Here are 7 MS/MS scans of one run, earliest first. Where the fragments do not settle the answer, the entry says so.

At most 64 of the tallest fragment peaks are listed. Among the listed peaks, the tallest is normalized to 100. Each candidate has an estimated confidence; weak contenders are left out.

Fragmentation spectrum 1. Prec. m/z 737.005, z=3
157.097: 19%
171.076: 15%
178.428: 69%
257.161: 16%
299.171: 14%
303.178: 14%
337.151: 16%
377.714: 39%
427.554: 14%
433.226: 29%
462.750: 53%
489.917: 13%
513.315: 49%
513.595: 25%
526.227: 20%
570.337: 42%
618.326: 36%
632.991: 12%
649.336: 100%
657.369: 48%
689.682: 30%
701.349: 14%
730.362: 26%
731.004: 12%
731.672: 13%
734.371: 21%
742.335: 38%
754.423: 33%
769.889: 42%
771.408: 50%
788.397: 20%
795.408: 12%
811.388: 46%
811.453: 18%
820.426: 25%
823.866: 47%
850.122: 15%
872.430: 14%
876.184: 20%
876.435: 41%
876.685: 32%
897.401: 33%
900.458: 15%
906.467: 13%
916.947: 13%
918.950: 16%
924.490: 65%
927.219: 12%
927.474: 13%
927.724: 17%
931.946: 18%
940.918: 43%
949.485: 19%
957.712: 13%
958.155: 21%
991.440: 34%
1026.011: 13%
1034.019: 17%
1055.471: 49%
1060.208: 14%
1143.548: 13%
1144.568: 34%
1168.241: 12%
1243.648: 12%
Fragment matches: 742.34 y13 2+; 823.87 y14 2+ +Y; 897.40 y15 2+ +F; 940.92 y16 2+ +S; 991.44 y17 2+ +T; 1055.47 y19 2+ +GA; 157.10 b2 +VG; 731.00 precursor-H2O 3+
Likeliest peptide: VGATSFYSTC[Carbamidomethyl]QSNGKWSNSK
Confidence in the match: 90%
Theoretical neutral mass: 2207.9906 Da; Backbone bonds with an ion: 7 of 19; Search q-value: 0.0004; Taxon: Homo sapiens; Observed mass: 2207.993 Da

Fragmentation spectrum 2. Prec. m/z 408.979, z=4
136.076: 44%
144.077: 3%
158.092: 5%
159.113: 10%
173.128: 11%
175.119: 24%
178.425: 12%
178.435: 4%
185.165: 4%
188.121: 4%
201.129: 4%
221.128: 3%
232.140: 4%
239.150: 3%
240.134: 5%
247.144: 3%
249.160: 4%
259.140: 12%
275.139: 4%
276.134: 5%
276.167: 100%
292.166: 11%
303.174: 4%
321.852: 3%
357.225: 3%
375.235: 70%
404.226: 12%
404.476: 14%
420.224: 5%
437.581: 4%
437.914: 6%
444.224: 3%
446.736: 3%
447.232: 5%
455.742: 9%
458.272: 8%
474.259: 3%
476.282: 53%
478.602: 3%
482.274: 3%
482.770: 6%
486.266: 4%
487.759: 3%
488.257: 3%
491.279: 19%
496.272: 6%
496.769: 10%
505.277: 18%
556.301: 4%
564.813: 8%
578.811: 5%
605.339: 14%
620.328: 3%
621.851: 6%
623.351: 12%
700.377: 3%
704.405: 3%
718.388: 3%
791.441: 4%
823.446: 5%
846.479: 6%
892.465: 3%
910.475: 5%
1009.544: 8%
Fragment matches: 175.12 y1 +R; 276.17 y2 +T; 375.24 y3 +V; 188.12 y3 2+; 605.34 y5 +VM; 303.17 y5 2+; 259.14 y2-NH3; 357.23 y3-H2O; 158.09 a2; 404.48 precursor-H2O 4+
Likeliest peptide: QGGNTLMVKVVMVTR
Confidence in the match: 90%
Theoretical neutral mass: 1631.8851 Da; Backbone bonds with an ion: 4 of 14; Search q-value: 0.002; Taxon: Homo sapiens; Observed mass: 1631.887 Da
Further peaks fit a co-eluting peptide: YKQKFQSVFTVTR, 4+, precursor 408.73. Ions: 292.17 b2; 420.22 b3; 476.28 y4; 623.35 y5; 823.45 b6; 910.48 b7; 1009.54 b8

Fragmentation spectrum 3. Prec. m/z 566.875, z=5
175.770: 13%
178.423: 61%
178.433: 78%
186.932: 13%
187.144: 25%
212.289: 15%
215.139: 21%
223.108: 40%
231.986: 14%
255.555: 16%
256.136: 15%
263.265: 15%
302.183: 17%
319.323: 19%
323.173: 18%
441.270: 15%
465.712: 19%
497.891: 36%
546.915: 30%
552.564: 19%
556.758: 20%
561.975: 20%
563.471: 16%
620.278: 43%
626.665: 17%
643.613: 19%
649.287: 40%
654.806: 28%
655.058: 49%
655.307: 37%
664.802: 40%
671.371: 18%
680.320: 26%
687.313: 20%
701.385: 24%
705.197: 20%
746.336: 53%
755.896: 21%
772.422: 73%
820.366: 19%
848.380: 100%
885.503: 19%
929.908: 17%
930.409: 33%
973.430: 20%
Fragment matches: 664.80 y13 2+; 746.34 y14 2+ +Y; 497.89 y14 3+; 546.92 y15 3+ +F; 848.38 y16 2+ +G; 929.91 y17 2+ +Y; 620.28 y17 3+; 973.43 y18 2+ +S; 649.29 y18 3+; 215.14 b2 +LT; 701.39 b7; 772.42 b8 +A; 885.50 b9 +L; 187.14 a2; 563.47 precursor-NH3 5+; 930.41 y17 2+ iso1
Likeliest peptide: LTTGKEAALSYGFYGC[Carbamidomethyl]HC[Carbamidomethyl]GVGGRGSPK
Confidence in the match: 90%
Theoretical neutral mass: 2829.3327 Da; Backbone bonds with an ion: 9 of 26; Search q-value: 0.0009; Taxon: Homo sapiens; Observed mass: 2829.339 Da

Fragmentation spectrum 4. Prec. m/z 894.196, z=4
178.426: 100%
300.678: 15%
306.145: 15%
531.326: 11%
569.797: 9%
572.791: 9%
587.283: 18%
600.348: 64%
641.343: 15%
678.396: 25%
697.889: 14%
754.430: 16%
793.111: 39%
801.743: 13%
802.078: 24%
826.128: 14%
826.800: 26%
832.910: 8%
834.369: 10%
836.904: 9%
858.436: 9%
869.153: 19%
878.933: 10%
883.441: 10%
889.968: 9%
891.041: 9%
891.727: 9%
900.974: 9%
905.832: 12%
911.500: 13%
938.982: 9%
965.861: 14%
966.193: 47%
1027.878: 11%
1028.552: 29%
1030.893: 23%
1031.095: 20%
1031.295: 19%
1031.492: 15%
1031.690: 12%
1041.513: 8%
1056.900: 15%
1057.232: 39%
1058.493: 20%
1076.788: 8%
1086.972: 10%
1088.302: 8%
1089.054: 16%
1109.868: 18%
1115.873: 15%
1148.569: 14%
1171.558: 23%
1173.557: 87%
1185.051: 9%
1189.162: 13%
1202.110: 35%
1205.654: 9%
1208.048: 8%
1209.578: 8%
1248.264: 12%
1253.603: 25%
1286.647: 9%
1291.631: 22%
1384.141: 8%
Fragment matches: 531.33 y5; 678.40 y6 +F; 1205.65 y11; 1089.05 y20 2+; 1202.11 y22 2+ +PE; 801.74 y22 3+; 858.44 y24 3+ +GI; 1058.49 b9; 1171.56 b10 +I; 1185.05 b21 2+; 802.08 y22 3+ iso1
Likeliest peptide: LKC[Carbamidomethyl]QPVDC[Carbamidomethyl]GIPESIENGKVEDPESTLFGSVIR
Confidence in the match: 60%
Observed mass: 3572.755 Da

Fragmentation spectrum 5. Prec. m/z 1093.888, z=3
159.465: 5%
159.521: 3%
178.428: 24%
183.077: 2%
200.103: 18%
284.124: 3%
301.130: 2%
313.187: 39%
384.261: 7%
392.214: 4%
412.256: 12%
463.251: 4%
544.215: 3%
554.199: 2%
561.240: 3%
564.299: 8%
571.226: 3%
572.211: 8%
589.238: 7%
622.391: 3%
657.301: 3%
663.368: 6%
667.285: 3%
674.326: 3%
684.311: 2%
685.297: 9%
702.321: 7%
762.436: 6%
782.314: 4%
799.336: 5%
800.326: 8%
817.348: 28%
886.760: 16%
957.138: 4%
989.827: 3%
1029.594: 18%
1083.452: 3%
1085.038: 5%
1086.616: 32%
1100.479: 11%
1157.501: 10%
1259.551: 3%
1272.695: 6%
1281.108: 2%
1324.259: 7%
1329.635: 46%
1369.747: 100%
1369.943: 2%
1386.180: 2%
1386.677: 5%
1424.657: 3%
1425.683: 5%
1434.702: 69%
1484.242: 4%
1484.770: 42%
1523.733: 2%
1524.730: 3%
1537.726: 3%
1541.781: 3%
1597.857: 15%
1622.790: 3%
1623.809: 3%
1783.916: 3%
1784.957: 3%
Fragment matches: 1537.73 y15; 1281.11 y24 2+; 1329.64 y25 2+ +P; 1386.18 y26 2+ +L; 1434.70 y27 2+ +P; 1484.24 y28 2+ +V; 989.83 y28 3+; 200.10 b2 +AQ; 313.19 b3 +L; 412.26 b4 +V; 622.39 b6 +PL; 183.08 b2-NH3; 384.26 a4; 1386.68 y26 2+ iso1
Likeliest peptide: AQLVPLPPSTYVEFTVSGTDC[Carbamidomethyl]VAKEATEAAK
Confidence in the match: 60%
Observed mass: 3278.642 Da

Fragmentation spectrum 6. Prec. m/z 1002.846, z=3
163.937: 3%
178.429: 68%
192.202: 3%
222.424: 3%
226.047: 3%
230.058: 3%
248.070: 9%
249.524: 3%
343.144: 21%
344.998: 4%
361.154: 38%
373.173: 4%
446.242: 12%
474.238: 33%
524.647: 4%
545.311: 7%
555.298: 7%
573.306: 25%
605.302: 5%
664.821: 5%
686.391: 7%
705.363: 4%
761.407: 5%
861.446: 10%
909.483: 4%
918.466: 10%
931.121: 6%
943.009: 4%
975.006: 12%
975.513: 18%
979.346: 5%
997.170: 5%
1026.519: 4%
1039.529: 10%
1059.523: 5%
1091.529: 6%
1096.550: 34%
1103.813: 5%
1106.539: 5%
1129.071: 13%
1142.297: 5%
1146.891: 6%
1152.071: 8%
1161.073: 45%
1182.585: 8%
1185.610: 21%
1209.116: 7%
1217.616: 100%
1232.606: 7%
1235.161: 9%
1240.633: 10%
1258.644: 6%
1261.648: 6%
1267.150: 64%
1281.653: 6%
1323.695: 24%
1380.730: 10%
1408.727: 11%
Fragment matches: 1408.73 y14; 761.41 y15 2+ +L; 861.45 y17 2+ +AE; 918.47 y18 2+ +N; 975.01 y19 2+ +L; 1039.53 y20 2+ +E; 1096.55 y21 2+ +N; 1161.07 y22 2+ +E; 1217.62 y23 2+ +L; 1267.15 y24 2+ +V; 1323.70 y25 2+ +L; 248.07 b2 +C[Carbamidomethyl]S; 361.15 b3 +L; 474.24 b4 +L; 573.31 b5 +V; 686.39 b6 +L; 943.01 y19-CH4SO 2+; 1129.07 y22-CH4SO 2+; 1152.07 y22-H2O 2+; 1185.61 y23-CH4SO 2+; 1258.64 y24-NH3 2+; 230.06 b2-H2O; 343.14 b3-H2O; 555.30 b5-H2O; 446.24 a4; 545.31 a5; 997.17 precursor-NH3 3+; 975.51 y19 2+ iso1
Likeliest peptide: C[Carbamidomethyl]SLLVLENELNAELGLSGASM[Oxidation]KLTTNGR
Confidence in the match: 90%
Theoretical neutral mass: 3005.5162 Da; Backbone bonds with an ion: 12 of 27; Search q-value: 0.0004; Taxon: Homo sapiens; Observed mass: 3005.516 Da

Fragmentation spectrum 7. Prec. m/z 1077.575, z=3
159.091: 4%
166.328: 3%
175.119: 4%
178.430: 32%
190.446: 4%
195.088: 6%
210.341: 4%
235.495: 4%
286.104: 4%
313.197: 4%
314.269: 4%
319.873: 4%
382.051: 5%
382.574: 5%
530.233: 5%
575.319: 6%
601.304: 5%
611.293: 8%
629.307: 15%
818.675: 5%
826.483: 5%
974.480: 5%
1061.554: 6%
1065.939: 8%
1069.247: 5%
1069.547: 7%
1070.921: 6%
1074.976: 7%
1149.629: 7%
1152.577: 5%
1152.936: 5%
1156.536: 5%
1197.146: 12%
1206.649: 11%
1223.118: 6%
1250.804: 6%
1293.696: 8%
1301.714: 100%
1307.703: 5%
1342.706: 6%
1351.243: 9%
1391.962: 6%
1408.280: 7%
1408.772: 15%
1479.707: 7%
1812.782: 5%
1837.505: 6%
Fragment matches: 175.12 y1 +R; 826.48 y8; 1149.63 y11 +PPE; 575.32 y11 2+; 1206.65 y12 +G; 1307.70 y13 +T; 1301.71 y24 2+; 1351.24 y25 2+ +V; 1408.28 y26 2+ +N; 530.23 b5; 629.31 b6 +V; 611.29 b6-H2O; 159.09 immonium W; 1408.77 y26 2+ iso1
Likeliest peptide: TAGWNVPIGTLRPFLNWTGPPEPIEAAVAR
Confidence in the match: 90%
Theoretical neutral mass: 3229.7037 Da; Backbone bonds with an ion: 8 of 29; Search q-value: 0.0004; Taxon: Homo sapiens; Observed mass: 3229.703 Da

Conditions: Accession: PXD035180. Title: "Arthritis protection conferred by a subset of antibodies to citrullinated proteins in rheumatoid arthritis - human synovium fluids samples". Derived from Homo sapiens. Cleaved with trypsin. Fragmentation by HCD; spectra measured on Orbitrap Fusion Lumos.